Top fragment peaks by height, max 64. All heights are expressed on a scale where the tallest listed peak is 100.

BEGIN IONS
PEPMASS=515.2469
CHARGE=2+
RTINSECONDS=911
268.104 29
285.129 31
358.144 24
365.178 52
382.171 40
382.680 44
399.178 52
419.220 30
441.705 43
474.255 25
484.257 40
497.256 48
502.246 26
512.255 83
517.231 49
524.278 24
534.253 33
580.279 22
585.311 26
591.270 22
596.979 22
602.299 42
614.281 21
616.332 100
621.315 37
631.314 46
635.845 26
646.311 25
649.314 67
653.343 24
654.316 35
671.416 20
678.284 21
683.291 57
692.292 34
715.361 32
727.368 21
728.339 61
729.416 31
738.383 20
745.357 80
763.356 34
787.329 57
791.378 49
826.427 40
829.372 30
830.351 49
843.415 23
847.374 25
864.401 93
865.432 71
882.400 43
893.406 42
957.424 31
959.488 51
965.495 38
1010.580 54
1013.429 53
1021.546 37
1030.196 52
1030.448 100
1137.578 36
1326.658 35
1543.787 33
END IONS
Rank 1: FHNIHNTF (prob. 0.99)
Modifications: none; Formula: C48H64N14O12; Calculated monoisotopic mass: 1028.4828 Da; Mass error: -3.5 ppm; Share of listed intensity explained: 31%; Backbone bonds with an ion: 7 of 7; Measured neutral mass: 1028.479 Da; Residues whose order the peaks leave open: none
Fragment annotation:
b(2) 285.129
b(6)(2+) 382.171
b(3) 399.178
y(7)(2+) 441.705
a(4) 484.257
int(HNIH) 502.246
b(4) 512.255
y(5)-17 614.281
a(5) 621.315
y(5) 631.314
b(5) 649.314
y(6)-17 728.339
y(6) 745.357
b(6) 763.356
b(7)-17 847.374
b(7) 864.401
y(7) 882.400

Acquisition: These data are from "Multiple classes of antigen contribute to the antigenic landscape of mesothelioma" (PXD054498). The sample was taken from Homo sapiens. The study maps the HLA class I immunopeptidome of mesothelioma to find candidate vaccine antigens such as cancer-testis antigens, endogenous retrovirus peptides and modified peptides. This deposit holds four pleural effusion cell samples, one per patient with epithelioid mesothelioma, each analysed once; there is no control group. The sample: material: pleural effusion cells; clinical group: epithelioid malignant pleural mesothelioma; extract: HLA class I peptides (W6/32 immunoprecipitation). Was there a digestion step? No, the peptides were measured without protease treatment. Which instrument? Bruker Daltonics timsTOF series.